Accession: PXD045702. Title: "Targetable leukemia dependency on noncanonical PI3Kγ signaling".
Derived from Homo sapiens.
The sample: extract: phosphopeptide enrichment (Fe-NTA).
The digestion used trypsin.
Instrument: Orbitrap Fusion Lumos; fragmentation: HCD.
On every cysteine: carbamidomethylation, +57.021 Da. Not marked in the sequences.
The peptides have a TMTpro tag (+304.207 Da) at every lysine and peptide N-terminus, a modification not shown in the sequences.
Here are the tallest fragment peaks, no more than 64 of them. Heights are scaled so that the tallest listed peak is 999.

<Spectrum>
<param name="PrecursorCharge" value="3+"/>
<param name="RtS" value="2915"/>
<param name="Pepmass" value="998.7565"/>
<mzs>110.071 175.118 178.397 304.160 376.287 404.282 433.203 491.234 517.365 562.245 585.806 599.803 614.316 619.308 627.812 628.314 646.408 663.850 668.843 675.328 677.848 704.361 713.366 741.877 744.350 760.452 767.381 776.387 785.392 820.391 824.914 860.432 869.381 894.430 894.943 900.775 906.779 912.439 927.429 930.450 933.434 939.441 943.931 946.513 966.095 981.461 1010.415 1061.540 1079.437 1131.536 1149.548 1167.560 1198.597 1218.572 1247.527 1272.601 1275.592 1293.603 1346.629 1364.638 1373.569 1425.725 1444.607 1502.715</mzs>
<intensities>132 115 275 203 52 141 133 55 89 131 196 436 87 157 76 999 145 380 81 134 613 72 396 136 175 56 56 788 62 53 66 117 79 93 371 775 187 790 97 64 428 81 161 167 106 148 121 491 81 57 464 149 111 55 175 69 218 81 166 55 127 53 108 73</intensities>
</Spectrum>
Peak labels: 175.118 is y_1, 304.160 is y_2, 433.203 is y_3, 562.245 is y_4, 675.328 is y_5, 1010.415 is y_8, 404.282 is b_1, 517.365 is b_2, 646.408 is b_3, 760.452 is b_4, 946.513 is b_6, 1061.540 is b_7, 1198.597 is b_8, 599.803 is b_8^2, 628.314 is b_9^2, 677.848 is b_10^2, 1425.725 is b_11, 713.366 is b_11^2, 741.877 is b_12^2, 744.350 is y_6-H3PO4, 912.439 is y_8-H3PO4, 1079.437 is y_9-H3PO4, 1247.527 is y_11-H3PO4, 619.308 is b_9-H2O^2, 668.843 is b_10-H2O^2, 704.361 is b_11-H2O^2, 776.387 is b_13-H3PO4^2, 824.914 is b_14-H3PO4^2, 860.432 is b_15-H3PO4^2, 943.931 is b_16-H3PO4^2, 376.287 is a_1, 966.095 is p-H3PO4^3, 110.071 is Imm-H
Likeliest peptide: VLENGEDHGVAGS(ph)PAS(ph)PAS(ph)IEEER (near certain)
Modified residues: phosphorylation on S13, phosphorylation on S16 and phosphorylation on S19
Molecular formula: C109[13C]7H188N31[15N]2O53P3
Theoretical neutral mass: 2993.2419 Da
Precursor mass error: +1.9 ppm
Backbone bonds with an ion: 17 of 23
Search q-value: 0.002
Taxon: Homo sapiens
Precursor neutral mass: 2993.248 Da